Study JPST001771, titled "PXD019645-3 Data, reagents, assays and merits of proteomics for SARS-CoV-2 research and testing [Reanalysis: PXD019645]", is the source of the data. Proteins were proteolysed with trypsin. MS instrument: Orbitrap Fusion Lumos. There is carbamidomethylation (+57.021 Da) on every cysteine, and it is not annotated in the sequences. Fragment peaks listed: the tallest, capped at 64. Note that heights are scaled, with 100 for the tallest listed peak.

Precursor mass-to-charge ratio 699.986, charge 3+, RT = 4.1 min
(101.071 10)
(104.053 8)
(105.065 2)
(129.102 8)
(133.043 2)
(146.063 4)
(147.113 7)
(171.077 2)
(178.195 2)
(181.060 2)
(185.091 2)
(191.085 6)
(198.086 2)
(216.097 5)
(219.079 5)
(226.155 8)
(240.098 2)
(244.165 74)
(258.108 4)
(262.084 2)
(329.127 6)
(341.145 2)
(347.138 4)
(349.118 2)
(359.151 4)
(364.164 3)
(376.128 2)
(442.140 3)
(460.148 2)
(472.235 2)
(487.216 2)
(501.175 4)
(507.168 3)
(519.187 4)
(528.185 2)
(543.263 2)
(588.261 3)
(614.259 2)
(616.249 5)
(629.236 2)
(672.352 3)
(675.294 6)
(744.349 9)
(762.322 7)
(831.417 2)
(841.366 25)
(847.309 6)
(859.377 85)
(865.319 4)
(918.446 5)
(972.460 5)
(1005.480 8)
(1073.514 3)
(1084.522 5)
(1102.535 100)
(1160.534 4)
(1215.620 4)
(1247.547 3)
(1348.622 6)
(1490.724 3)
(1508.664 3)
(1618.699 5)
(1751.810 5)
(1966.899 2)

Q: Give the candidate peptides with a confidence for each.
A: MSQCTSSTIPSSSQEKDPK
Probability: 99%
Also possible: n/a

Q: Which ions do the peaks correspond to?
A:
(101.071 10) [immonium Q]
(104.053 8) [immonium M]
(105.065 2) [none]
(129.102 8) [y1-H2O]
(133.043 2) [immonium C(cam)]
(146.063 4) [none]
(147.113 7) [y1]
(171.077 2) [none]
(178.195 2) [none]
(181.060 2) [none]
(185.091 2) [int. PS]
(191.085 6) [a2]
(198.086 2) [int. SQ-H2O]
(216.097 5) [int. SQ]
(219.079 5) [b2]
(226.155 8) [y2-H2O]
(240.098 2) [int. QE-H2O]
(244.165 74) [y2]
(258.108 4) [int. QE]
(262.084 2) [int. CT]
(329.127 6) [b3-H2O]
(341.145 2) [none]
(347.138 4) [b3]
(349.118 2) [int. CTS]
(359.151 4) [none]
(364.164 3) [none]
(376.128 2) [int. SQC]
(442.140 3) [none]
(460.148 2) [none]
(472.235 2) [none]
(487.216 2) [int. PSSSQ]
(501.175 4) [none]
(507.168 3) [b4]
(519.187 4) [none]
(528.185 2) [none]
(543.263 2) [y10-NH3++]
(588.261 3) [none]
(614.259 2) [none]
(616.249 5) [none]
(629.236 2) [none]
(672.352 3) [none]
(675.294 6) [none]
(744.349 9) [none]
(762.322 7) [none]
(831.417 2) [y7]
(841.366 25) [none]
(847.309 6) [none]
(859.377 85) [none]
(865.319 4) [b8-H2O]
(918.446 5) [y8]
(972.460 5) [none]
(1005.480 8) [y9]
(1073.514 3) [none]
(1084.522 5) [y10-H2O]
(1102.535 100) [y10]
(1160.534 4) [none]
(1215.620 4) [y11]
(1247.547 3) [none]
(1348.622 6) [none]
(1490.724 3) [y14]
(1508.664 3) [none]
(1618.699 5) [none]
(1751.810 5) [y16]
(1966.899 2) [y18]

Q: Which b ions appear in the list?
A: b2, b3 and b4.

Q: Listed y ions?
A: y1, y2, y7, y8, y9, y10, y11, y14, y16 and y18.

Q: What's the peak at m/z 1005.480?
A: The ion at m/z 1005.480 is y9, corresponding to the last 9 residues (SSSQEKDPK), charge 1+.

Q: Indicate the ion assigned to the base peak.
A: The annotation at m/z 1102.535 is y10, which stands for the last 10 residues (PSSSQEKDPK), charge 1+.